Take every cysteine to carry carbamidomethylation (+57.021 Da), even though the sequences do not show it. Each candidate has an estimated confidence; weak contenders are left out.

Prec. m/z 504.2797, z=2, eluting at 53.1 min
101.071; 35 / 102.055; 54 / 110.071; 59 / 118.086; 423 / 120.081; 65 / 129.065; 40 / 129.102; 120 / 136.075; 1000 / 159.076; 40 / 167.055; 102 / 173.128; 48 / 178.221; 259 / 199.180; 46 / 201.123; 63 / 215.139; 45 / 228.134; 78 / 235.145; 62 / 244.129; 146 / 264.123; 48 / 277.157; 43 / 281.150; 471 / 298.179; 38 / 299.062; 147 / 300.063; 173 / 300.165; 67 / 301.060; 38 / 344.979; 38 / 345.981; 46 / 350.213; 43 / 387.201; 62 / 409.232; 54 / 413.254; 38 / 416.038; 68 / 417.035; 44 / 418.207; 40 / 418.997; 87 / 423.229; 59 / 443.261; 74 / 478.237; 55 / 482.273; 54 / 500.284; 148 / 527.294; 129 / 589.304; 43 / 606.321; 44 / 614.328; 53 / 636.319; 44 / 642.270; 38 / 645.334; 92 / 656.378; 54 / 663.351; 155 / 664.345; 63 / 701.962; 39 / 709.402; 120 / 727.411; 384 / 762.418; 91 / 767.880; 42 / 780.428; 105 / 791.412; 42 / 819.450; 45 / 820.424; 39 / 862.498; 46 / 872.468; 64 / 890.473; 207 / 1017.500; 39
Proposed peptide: AGVGK(gg)SLYV
Match confidence: 99%
Lower-ranked matches: none
Modifications: a diglycine remnant of ubiquitin on K5
Elemental formula: C45H74N12O14
Bond coverage: 6 of 8
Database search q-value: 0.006
Source protein: E3 ubiquitin-protein ligase RNF213 (RNF213, Q63HN8)
Taxon: Homo sapiens
Cleavage: one end was not made by the enzyme
Residues whose order the peaks leave open: A1-G2, G4-K5
Assigned peaks: [(101.07, "a2"), (118.09, "y1"), (129.07, "b2"), (136.08, "Imm-Y"), (173.13, "int. SL-CO"), (201.12, "int. SL"), (228.13, "b3"), (277.16, "int. LY"), (281.15, "y2"), (300.17, "int. GK(gg)"), (387.20, "int. GK(gg)S"), (443.26, "int. K(gg)SL"), (500.28, "int. GK(gg)SL"), (527.29, "b5"), (606.32, "int. K(gg)SLY"), (614.33, "b6"), (709.40, "b7-H2O"), (727.41, "b7"), (762.42, "y6-H2O"), (780.43, "y6"), (872.47, "b8-H2O"), (890.47, "b8")]

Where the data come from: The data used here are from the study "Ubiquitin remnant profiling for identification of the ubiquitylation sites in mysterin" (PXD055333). The sample was taken from Homo sapiens. Sample details: strain: HEK293T; material: cells; genotype: mysterin wild type overexpression; extract: K-ε-GG ubiquitin remnant peptide enrichment. Proteins were subjected to digestion with trypsin. The mass spectrometer used was Orbitrap Fusion Lumos, with HCD as the fragmentation method.